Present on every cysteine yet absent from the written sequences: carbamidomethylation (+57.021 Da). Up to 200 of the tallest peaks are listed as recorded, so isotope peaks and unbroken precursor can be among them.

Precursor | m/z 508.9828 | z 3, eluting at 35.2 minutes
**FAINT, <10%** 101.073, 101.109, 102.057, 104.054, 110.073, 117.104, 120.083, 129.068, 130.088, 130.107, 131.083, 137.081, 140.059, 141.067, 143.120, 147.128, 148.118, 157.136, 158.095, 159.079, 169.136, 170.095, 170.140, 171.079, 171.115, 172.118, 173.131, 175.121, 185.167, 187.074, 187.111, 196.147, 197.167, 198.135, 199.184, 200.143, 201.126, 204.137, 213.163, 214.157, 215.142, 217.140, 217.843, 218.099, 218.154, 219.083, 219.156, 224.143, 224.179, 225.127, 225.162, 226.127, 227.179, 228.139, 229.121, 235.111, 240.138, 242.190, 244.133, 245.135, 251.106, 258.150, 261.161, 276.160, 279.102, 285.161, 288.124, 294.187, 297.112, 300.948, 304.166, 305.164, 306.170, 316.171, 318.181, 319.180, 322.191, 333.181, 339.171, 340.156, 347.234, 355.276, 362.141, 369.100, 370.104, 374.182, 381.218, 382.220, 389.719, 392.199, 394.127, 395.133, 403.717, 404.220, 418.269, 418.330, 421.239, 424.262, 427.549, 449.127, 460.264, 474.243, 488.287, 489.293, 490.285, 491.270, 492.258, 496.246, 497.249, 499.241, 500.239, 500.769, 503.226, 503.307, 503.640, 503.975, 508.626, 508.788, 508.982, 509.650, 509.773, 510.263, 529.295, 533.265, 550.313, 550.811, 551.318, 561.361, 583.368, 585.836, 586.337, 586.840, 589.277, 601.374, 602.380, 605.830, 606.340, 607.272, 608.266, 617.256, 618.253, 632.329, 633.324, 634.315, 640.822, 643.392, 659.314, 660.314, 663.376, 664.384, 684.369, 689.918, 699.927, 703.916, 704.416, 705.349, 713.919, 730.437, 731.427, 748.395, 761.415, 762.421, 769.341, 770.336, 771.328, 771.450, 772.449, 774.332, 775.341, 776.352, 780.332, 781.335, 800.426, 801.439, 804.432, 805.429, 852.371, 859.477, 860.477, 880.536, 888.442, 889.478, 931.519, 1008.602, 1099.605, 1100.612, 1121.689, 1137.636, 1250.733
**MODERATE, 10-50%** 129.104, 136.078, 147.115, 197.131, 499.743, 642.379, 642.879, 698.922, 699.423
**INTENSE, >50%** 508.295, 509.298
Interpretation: KLILTRPAVEAGEK (99%)
Mods: none
Theoretical neutral mass: 1523.9035 Da
Species: Carnobacterium maltaromaticum
Order not fixed by the main ion series: T5-R6, P7-A8
Peaks accounted for: a1 = 101.109, imm(E) = 102.057, y1-H2O = 129.104, y1-NH3 = 130.088, y1-H2O isotope = 130.107, y1 = 147.115, y1 isotope = 148.118, b3-H2O++ = 169.136, b2-H2O = 224.179, b2-NH3 = 225.162, b2 = 242.190, y2-H2O = 258.150, y2 = 276.160, y3 = 333.181, b3 = 355.276, y8-NH3++ = 392.199, y4 = 404.220, parent-NH3+++ = 503.307, parent-NH3+++ isotope = 503.640, parent-NH3+++ 2nd isotope = 503.975, parent+++ = 508.982, y10++ = 529.295, y5 = 533.265, b10++ = 561.361, y11++ = 585.836, y11++ isotope = 586.337, y11++ 2nd isotope = 586.840, y6 = 632.329, y12++ = 642.379, y12++ isotope = 642.879, b13++ = 689.918, y13++ = 698.922, y13++ isotope = 699.423, y13++ 2nd isotope = 699.927, y8 = 800.426

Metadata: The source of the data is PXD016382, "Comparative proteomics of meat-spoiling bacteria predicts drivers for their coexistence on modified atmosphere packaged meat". Experimental condition: material: bacterial cells; medium: meat simulation medium; time: exponential growth phase. Proteolysis: trypsin. Run on Q Exactive HF-X, fragmented with HCD.